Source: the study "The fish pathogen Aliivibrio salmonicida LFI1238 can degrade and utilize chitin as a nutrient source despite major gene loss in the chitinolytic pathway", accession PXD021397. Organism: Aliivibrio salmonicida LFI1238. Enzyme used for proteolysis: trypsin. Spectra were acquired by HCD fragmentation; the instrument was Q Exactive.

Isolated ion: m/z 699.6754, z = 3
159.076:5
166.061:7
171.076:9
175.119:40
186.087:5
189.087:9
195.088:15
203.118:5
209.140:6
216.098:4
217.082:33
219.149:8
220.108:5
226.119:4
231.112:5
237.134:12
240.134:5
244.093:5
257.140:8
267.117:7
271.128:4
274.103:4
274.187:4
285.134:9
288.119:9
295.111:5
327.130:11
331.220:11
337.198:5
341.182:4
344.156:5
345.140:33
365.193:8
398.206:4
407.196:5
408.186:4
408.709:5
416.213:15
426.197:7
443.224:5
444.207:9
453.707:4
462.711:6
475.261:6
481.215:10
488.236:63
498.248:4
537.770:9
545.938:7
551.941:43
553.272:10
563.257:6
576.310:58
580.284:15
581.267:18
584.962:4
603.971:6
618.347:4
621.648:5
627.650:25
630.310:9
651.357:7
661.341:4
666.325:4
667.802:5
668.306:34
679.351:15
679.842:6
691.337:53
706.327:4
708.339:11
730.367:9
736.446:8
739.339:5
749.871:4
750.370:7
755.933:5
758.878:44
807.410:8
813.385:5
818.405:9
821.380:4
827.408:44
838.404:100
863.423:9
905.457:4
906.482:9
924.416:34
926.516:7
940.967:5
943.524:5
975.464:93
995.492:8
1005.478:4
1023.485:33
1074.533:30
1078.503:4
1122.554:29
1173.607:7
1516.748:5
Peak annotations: 159.08 [int(GT)], 175.12 [y1], 186.09 [int(GQ)], 189.09 [a2], 195.09 [int(HG)], 209.14 [int(VH-CO)], 216.10 [int(TN)], 217.08 [b2], 237.13 [int(VH)], 244.09 [int(DAG)], 257.14 [int(HF-CO)], 274.19 [y2], 285.13 [int(HF)], 288.12 [b3], 327.13 [b4-H2O], 344.16 [int(GTGQ)], 345.14 [b4], 365.19 [int(AGVH)], 416.21 [a5], 426.20 [b5-H2O], 444.21 [b5], 453.71 [b10-H2O²⁺], 462.71 [b10²⁺], 475.26 [y4], 488.24 [y8²⁺], 537.77 [y9²⁺], 553.27 [b12-NH3²⁺], 563.26 [b6-H2O], 576.31 [y5], 581.27 [b6], 603.97 [y17³⁺], 627.65 [y18³⁺], 630.31 [b13²⁺], 679.84 [y12²⁺], 691.34 [y6], 730.37 [y13²⁺], 739.34 [b8], 749.87 [y14-H2O²⁺], 750.37 [y14-NH3²⁺], 758.88 [y14²⁺], 818.41 [y15-H2O²⁺], 821.38 [y7-NH3], 827.41 [y15²⁺], 838.40 [y7], 905.46 [y17²⁺], 924.42 [b10], 940.97 [y18²⁺], 975.46 [y8], 995.49 [a11], 1005.48 [b11-H2O], 1023.49 [b11], 1074.53 [y9], 1122.55 [b12], 1173.61 [y10], 1516.75 [y14]
Hits:
  TDAGVHGTGQVVHFDTNSVR: 99%
Cleavages seen: 16 of 19
Species: Aliivibrio salmonicida
Measured neutral mass: 2096.004 Da
Residues whose order the peaks leave open: T1-D2, G9-Q10, N17-S18